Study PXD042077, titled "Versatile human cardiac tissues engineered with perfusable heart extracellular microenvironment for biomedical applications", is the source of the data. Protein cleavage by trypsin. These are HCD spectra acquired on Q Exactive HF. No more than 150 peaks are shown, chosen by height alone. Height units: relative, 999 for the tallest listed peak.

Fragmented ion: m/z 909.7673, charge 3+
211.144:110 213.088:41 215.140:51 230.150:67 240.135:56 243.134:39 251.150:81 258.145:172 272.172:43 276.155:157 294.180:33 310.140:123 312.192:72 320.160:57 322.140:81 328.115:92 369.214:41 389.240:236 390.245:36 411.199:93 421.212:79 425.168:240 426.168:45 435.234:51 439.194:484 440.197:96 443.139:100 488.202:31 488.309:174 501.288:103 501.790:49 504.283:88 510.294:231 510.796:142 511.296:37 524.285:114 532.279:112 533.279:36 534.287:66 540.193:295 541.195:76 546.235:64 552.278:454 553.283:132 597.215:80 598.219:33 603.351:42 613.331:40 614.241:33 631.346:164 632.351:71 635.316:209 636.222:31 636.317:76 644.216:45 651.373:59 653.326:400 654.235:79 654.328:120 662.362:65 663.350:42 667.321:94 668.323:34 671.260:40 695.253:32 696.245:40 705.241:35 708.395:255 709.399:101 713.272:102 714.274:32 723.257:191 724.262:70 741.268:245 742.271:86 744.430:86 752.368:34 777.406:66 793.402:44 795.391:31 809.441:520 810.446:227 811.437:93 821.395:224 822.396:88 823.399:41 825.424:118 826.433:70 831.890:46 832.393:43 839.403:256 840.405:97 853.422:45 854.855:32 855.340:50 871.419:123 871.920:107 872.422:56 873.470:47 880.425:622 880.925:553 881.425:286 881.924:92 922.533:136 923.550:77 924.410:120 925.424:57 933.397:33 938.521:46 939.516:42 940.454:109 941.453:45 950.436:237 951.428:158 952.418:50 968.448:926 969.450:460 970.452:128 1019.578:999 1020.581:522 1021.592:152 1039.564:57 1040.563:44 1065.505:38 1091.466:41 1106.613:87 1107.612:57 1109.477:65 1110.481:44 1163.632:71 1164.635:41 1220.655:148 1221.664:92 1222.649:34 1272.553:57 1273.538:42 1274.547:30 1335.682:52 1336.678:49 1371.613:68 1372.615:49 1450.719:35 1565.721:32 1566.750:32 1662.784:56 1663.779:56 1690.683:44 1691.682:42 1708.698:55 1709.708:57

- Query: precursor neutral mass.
  Multiplying (m/z − 1.00728) by 3 gives a neutral mass of 2726.280 Da.

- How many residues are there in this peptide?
  A total of 25 residues.

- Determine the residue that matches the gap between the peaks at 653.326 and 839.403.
  Taking the difference yields 186.077, in agreement with tryptophan (W), residue mass 186.079.

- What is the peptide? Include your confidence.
  DSVHLTWEPPDDDGGSPLTGYVIEK [99%]

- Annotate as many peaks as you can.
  [(276.16, "y2"), (389.24, "y3"), (488.31, "y4"), (651.37, "y5"), (708.40, "y6"), (809.44, "y7"), (922.53, "y8"), (1019.58, "y9"), (510.29, "y9++"), (1106.61, "y10"), (1163.63, "y11"), (1220.66, "y12"), (1335.68, "y13"), (1450.72, "y14"), (1662.78, "y16"), (831.89, "y16++"), (880.43, "y17++"), (439.19, "b4"), (552.28, "b5"), (653.33, "b6"), (839.40, "b7"), (968.45, "b8"), (1065.51, "b9"), (1708.70, "b16"), (854.86, "b16++"), (258.15, "y2-H2O"), (501.29, "y9-H2O++"), (871.42, "y17-H2O++"), (635.32, "b6-H2O"), (821.40, "b7-H2O"), (411.20, "b7-H2O++"), (950.44, "b8-H2O"), (524.29, "a5"), (940.45, "a8"), (211.14, "int. PL"), (213.09, "int. PD"), (215.14, "int. LT"), (243.13, "int. IE"), (251.15, "int. HL"), (294.18, "int. PLT-H2O"), (310.14, "int. PPD"), (312.19, "int. PLT"), (320.16, "int. GYV"), (322.14, "int. TGY"), (328.12, "int. PDD"), (369.21, "int. PLTG"), (421.21, "int. TGYV"), (425.17, "int. PPDD"), (443.14, "int. PDDD"), (532.28, "int. PLTGY"), (540.19, "int. PPDDD"), (597.22, "int. PPDDDG"), (631.35, "int. PLTGYV"), (390.25, "y3 M+1"), (426.17, "int. PPDD M+1"), (440.20, "b4 M+1"), (501.79, "y9-H2O++ M+1"), (510.80, "y9++ M+1"), (511.30, "y9++ M+2"), (533.28, "int. PLTGY M+1"), (541.20, "int. PPDDD M+1"), (553.28, "b5 M+1"), (598.22, "int. PPDDDG M+1"), (632.35, "int. PLTGYV M+1"), (636.32, "b6-H2O M+1"), (654.33, "b6 M+1"), (709.40, "y6 M+1"), (810.45, "y7 M+1"), (822.40, "b7-H2O M+1"), (823.40, "b7-H2O M+2"), (832.39, "y16++ M+1"), (840.41, "b7 M+1"), (871.92, "y17-H2O++ M+1"), (872.42, "y17-H2O++ M+2"), (880.93, "y17++ M+1"), (881.43, "y17++ M+2"), (881.92, "y17++ M+3"), (941.45, "a8 M+1"), (969.45, "b8 M+1"), (970.45, "b8 M+2"), (1020.58, "y9 M+1"), (1021.59, "y9 M+2"), (1107.61, "y10 M+1"), (1164.64, "y11 M+1"), (1221.66, "y12 M+1"), (1336.68, "y13 M+1"), (1663.78, "y16 M+1"), (1709.71, "b16 M+1")]